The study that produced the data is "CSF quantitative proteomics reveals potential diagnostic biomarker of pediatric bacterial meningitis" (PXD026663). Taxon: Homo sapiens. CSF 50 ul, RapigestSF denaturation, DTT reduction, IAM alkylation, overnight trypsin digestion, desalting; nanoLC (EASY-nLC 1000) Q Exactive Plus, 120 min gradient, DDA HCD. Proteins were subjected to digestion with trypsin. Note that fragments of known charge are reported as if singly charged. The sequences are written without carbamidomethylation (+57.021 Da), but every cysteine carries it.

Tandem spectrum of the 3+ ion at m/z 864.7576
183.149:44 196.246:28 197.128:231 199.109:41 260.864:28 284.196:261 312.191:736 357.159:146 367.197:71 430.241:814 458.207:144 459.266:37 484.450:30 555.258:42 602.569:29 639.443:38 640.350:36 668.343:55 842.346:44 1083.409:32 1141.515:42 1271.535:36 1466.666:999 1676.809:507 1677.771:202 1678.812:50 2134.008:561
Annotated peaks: y13 = 1466.666, y4 = 430.241, b3 = 312.191, y19 = 2134.008, y15 = 1676.809, a3 = 284.196, int. PV = 197.128, int. PVC = 357.159, int. PVCT = 458.207, int. PVCTPL = 668.343, y7 = 842.346, int. PVCTP = 555.258, y10 = 1141.515, b2 = 199.109, b4 = 459.266
Best hit: (+27.99)-GLLFPVCTPLPVEGELCHDPASR (very low)
Neutral mass: 2591.251 Da